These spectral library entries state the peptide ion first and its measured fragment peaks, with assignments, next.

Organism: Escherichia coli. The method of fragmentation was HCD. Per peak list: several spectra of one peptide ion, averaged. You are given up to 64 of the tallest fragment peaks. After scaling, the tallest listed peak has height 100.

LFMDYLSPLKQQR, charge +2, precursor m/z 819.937
120.0819 41 Imm-F
129.1033 24
136.0768 29 Imm-Y
144.0819 22
147.1138 9
171.0931 7
171.1141 7
175.1204 22 y1+
183.1507 7 internal PL-CO
185.1299 8
185.1664 17
207.1143 11
211.1457 10 internal PL
213.1612 16
215.1408 35
226.1202 10
228.1359 7
233.1666 56 a2+
244.1313 8
247.0766 7 internal MD
249.1614 7 internal YL-CO
261.1616 54 b2+
277.1570 8 internal YL
298.2151 8
303.1796 7 y2+
312.1942 18
314.1737 8
341.1848 13
369.2530 9
392.1857 12 internal DYL
394.1461 14 internal FMD
410.1408 12 internal MDY
428.2174 15
428.7572 8 y7++
431.2399 13 y3+
488.2873 10
507.2302 18 b4+
523.2262 7 internal MDYL
539.2546 6
559.3362 8 y4+
566.8323 16 y9++
624.3475 11 y10++
638.3550 7
642.2998 12 a5+
670.2958 10 b5+
689.8656 29 y11++
714.3801 45
747.3764 6
763.4011 19 y12++
769.4739 83 y6+
810.9359 7 prec-H2O++
811.4340 9 prec-NH3++
852.4854 10
856.5060 100 y7+
870.4654 9
871.4743 11
969.5933 51 y8+
985.4888 13
1068.5520 8
1132.6614 26 y9+
1150.6056 13
1157.6252 7
1247.6841 32 y10+
1378.7242 28 y11+
ID confidence: 99%

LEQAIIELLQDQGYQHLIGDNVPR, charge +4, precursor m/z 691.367
197.1286 5 internal VP
199.1808 9
201.1235 7
211.1443 8
215.1395 26 a2+
217.1349 7
226.1183 6
227.1026 6
229.1549 100
230.1142 11
242.1500 10 internal LQ
244.1297 20
245.1114 16
255.1456 5 y2-NH3+
272.1719 12 y2+
284.1245 5
313.1878 6 internal QAI
326.2080 17
337.2240 14
341.1823 5
344.1826 6
360.1947 6
365.2192 17
367.2126 18
371.1930 8 b3+
427.2589 6 internal AIIE
442.2305 13 b4+
447.2228 9
485.2831 18 y4+
510.7834 7 y9++
538.2922 6 b5-NH3+
546.2231 6
556.3150 6
581.3469 8
583.3257 10
609.3404 22
657.3322 31 y6+
668.4001 9 b6+
684.3586 9
684.8534 11 y12++
685.3603 11 y12++ M+1
740.3756 16 y13-NH3++
748.8817 6 y13++
770.4164 24 y7+
774.3694 6
797.4423 21 b7+
806.3982 21 y14++
827.4310 8
861.4247 9 y15-H2O++
861.9165 26 y15-NH3++
870.4274 12 y15++
875.4837 12
883.5018 16 y8+
909.4502 5
910.5030 7
926.9723 10 y16++
1005.5071 6
1020.5595 17 y9+
1023.5223 6
1066.5114 6
1136.5507 6
1148.6179 7 y10+
1153.5736 9
1154.5583 14
ID confidence: 99%

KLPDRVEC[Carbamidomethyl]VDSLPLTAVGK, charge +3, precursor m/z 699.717
147.1127 23 y1+
157.1334 13
169.0969 50
173.1283 10
175.1187 27
183.1489 36
186.0871 8
186.1236 11 y2-H2O+
187.0710 21
197.1647 40
204.1342 60 y2+
215.1388 11
224.1753 20 b2-H2O+
225.1596 9 b2-NH3+
230.1135 12
242.1861 32 b2+
260.1967 10
272.1719 19
282.1805 40
283.1429 9
294.1805 27 internal PLT-H2O
301.1503 18
301.7687 9
301.7882 100
303.2020 35 y3+
310.2124 14
312.1559 13
312.1920 10 internal PLT
328.2227 21
343.2093 16
353.2176 28
360.1658 17
365.2172 8
374.2393 19 y4+
383.2280 23 internal PLTA
423.2971 14
441.3074 20
474.3284 10
475.2867 25 y5+
482.2965 16 internal PLTAV
498.0401 11
528.2551 35
553.2983 10
597.3022 12 internal PDRVE
685.4240 95 y7+
781.4752 8 y8-NH3+
844.4687 9
845.4737 10
885.5402 17 y9+
910.5153 9
928.4829 49 y17++
950.4686 16
971.4228 31
974.5163 18
981.5527 14
1000.5668 8 y10+
1025.5074 11
1045.5540 22
1052.5898 16
1058.4559 9
1116.5887 24
1143.5437 9
1172.5458 15
1652.8260 9
ID confidence: 99%